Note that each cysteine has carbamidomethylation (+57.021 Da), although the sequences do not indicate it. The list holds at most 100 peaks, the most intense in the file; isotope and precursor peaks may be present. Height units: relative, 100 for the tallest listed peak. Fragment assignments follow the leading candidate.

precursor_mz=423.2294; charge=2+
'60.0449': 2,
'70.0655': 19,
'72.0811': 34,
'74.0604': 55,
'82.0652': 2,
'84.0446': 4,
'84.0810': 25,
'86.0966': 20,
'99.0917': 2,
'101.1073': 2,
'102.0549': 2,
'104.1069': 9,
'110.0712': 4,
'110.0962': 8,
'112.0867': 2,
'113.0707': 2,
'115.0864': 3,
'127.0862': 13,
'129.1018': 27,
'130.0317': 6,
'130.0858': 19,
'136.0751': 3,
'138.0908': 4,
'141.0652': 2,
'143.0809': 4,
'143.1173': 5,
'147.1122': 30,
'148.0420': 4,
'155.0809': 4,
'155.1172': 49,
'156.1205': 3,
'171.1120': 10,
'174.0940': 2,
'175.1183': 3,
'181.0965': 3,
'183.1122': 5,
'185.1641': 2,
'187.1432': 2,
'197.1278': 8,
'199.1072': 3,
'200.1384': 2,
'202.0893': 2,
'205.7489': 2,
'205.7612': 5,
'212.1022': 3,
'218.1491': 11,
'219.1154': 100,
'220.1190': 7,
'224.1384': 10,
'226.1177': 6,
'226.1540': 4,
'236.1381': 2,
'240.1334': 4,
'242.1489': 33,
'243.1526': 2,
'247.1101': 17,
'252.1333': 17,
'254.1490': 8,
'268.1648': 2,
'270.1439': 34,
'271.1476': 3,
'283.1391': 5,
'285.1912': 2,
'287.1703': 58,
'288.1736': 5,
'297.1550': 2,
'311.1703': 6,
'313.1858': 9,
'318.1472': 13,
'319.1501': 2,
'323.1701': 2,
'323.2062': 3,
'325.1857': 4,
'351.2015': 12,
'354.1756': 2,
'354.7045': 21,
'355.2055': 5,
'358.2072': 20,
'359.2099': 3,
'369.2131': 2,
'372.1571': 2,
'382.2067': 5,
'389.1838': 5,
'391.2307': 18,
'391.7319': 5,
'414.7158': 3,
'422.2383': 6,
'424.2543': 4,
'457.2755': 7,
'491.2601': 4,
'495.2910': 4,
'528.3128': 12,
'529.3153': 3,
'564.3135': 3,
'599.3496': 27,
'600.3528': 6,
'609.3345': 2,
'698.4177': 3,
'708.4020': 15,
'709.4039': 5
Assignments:
147.1122 y(1) +K
218.1491 y(2) +A
199.1072 b(2) +[+26.0157]-TA
270.1439 b(3) +A
369.2131 b(4) +V
129.1018 y(1)-18
130.0858 y(1)-17
200.1384 y(2)-18
181.0965 b(2)-18
252.1333 b(3)-18
351.2015 b(4)-18
171.1120 a(2)
242.1489 a(3)
414.7158 p-17(2+)
72.0811 immonium V
74.0604 immonium T
84.0810 immonium K-17
101.1073 immonium K
243.1526 a(3) M+1
271.1476 b(3) M+1
Ranking:
  [+26.0157]-TAAVCVAK (85%)
Mods: an acetaldehyde adduct on the N-terminus
Calculated mass: 844.4477 Da
Mass error: -4.0 ppm

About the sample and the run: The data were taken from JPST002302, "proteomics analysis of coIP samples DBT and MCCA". The sample under study is from Mus musculus. Protease: trypsin. Spectra were recorded on Q Exactive using HCD fragmentation.